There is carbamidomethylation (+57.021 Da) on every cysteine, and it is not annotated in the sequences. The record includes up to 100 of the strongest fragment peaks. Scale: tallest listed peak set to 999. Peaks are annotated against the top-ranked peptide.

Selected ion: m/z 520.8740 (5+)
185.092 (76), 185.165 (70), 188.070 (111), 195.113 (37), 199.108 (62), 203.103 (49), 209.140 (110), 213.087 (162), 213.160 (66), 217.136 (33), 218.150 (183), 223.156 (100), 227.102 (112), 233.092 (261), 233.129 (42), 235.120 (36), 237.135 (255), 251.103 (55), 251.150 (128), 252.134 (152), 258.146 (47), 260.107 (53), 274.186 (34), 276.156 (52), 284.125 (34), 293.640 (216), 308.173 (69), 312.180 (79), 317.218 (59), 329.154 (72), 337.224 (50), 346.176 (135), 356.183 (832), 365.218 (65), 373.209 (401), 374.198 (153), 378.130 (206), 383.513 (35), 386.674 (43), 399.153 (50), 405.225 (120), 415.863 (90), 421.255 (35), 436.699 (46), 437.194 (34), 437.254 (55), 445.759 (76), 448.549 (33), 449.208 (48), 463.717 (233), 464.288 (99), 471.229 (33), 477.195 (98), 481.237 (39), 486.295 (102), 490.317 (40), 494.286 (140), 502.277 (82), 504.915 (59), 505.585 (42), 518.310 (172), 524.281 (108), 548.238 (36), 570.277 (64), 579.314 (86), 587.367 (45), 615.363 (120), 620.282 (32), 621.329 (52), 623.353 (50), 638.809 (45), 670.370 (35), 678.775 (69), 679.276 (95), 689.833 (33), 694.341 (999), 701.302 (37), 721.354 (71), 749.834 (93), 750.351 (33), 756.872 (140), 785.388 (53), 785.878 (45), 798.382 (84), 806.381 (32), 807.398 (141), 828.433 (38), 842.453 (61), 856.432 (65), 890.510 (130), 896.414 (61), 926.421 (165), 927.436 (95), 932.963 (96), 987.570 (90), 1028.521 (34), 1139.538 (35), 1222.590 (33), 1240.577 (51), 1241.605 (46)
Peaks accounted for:
* 276.156 = y2+
* 373.209 = y3+
* 486.295 = y4+
* 623.353 = y5+
* 312.180 = y5++
* 890.510 = y8+
* 445.759 = y8++
* 987.570 = y9+
* 494.286 = y9++
* 237.135 = b2+
* 374.198 = b3+
* 293.640 = b5++
* 329.154 = b6++
* 386.674 = b7++
* 383.513 = b10+++
* 415.863 = b11+++
* 721.354 = b13++
* 481.237 = b13+++
* 756.872 = b14++
* 504.915 = b14+++
* 807.398 = b15++
* 932.963 = b18++
* 258.146 = y2-H2O+
* 356.183 = b3-H2O+
* 798.382 = b15-H2O++
* 209.140 = a2+
* 252.134 = internal PPG
* 284.125 = internal PDA
* 308.173 = internal GIH
* 365.218 = internal PPVA
* 399.153 = internal PDAD
* 405.225 = internal PGIH
* 421.255 = internal GIHI
* 502.277 = internal PPGIH
* 518.310 = internal PGIHI
* 615.363 = internal PPGIHI
Peptide call: HVHPDADGYRPPVATPPGIHIPEK (prob. 99%)
Mods: none
Theoretical neutral mass: 2599.3296 Da
Explained intensity: 45%
Bonds covered: 16 of 23
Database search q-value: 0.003
Measured neutral mass: 2599.334 Da
Specificity: one end was not made by the enzyme

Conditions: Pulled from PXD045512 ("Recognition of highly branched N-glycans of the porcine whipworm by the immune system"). In terms of species, the sample is from Trichuris suis. SDS-PAGE band excised, reduced, alkylated, in-gel trypsin digestion; nano-LC on Acclaim PepMap C18 (25 cm) with acetonitrile/formic acid gradient; Q Exactive HF Orbitrap, positive mode, top-10 HCD data-dependent acquisition. The protease used was trypsin.